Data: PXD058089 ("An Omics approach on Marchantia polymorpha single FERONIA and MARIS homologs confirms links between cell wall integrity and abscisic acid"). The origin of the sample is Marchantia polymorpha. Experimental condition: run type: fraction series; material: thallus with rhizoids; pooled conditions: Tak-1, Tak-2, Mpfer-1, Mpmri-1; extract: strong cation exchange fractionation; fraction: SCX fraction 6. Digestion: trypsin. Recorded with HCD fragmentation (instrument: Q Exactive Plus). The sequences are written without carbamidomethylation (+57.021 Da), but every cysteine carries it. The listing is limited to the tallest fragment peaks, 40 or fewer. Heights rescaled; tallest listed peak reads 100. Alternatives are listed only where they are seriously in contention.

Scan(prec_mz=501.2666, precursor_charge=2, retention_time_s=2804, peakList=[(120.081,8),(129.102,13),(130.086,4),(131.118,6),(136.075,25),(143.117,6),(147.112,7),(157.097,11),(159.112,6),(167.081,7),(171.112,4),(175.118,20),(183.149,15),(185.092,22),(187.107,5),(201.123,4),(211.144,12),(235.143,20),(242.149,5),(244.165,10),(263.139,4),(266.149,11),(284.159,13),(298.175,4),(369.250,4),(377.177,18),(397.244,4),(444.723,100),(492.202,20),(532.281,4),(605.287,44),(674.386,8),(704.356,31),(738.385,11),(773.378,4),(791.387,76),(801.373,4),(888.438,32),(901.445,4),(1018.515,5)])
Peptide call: IPSVIDSDR
ID confidence: 99%
Other candidates: none
Elemental formula: C42H72N12O16 | Error: -0.3 ppm | Share of listed intensity explained: 75% | Bonds covered: 7 of 8 | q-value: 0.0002 | Order taken from the database: S7-D8
What each peak is: y8++ (444.723), y7+ (791.387), y5+ (605.287), y8+ (888.438), y6+ (704.356), int. PS (185.092), y1+ (175.118), y4+ (492.202), y3+ (377.177), a2+ (183.149), int. PSV (284.159), b2+ (211.144), int. PS-CO (157.097), int. PSV-H2O (266.149), int. PS-H2O (167.081), int. SV-CO (159.112), int. SV (187.107), b3+ (298.175), b4+ (397.244), y7-H2O+ (773.378), a4+ (369.250)